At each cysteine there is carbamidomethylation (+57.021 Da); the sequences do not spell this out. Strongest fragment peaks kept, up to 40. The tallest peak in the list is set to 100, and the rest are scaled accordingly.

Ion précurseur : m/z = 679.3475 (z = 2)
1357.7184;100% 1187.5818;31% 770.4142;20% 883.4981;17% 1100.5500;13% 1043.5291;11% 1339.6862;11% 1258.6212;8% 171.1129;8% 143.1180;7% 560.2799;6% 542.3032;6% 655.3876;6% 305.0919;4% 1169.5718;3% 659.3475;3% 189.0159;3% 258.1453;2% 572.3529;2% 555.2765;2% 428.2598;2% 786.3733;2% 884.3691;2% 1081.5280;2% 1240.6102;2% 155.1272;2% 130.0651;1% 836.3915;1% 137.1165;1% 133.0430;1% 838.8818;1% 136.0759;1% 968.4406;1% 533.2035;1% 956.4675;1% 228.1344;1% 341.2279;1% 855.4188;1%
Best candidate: VASGCLDINSSVK[+8.0142] [firm]
Molecular formula: C49[13C]6H96N14[15N]2O21S
Error: +0.4 ppm
Bonds covered: 11 of 12
Protein: Propionyl-CoA carboxylase beta chain, mitochondrial (PCCB, P05166)
Protein positions: 361-373
Neutral mass: 1356.680 Da
Order taken from the database: S11-V12
Peak identities: {"imm(C(cam))": 133.0430, "y1-H2O": 137.1165, "a2": 143.1180, "y1": 155.1272, "b2": 171.1129, "internal IN": 228.1344, "b3": 258.1453, "internal SGC": 305.0919, "y3": 341.2279, "y4": 428.2598, "y5": 542.3032, "y6": 655.3876, "y7": 770.4142, "y8": 883.4981, "y9": 1043.5291, "y10": 1100.5500, "y11-H2O": 1169.5718, "y11": 1187.5818, "y12-H2O": 1240.6102, "y12": 1258.6212}

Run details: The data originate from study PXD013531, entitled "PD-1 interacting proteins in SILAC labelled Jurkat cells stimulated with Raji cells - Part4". Material from Homo sapiens was analysed. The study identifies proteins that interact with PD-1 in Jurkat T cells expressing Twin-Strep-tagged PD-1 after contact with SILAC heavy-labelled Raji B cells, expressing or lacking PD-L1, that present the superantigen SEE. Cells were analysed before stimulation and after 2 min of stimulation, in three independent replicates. Sample conditions: strain: Jurkat T cells with heavy-labelled Raji B cells; material: PD-1-OST affinity-purified complexes from cell lysate; extract: Strep-Tactin affinity purification. Digestion was done with trypsin. Instrument for these spectra: Orbitrap Fusion Lumos. Fragment peaks have been charge-reduced to 1+ wherever their charge could be determined.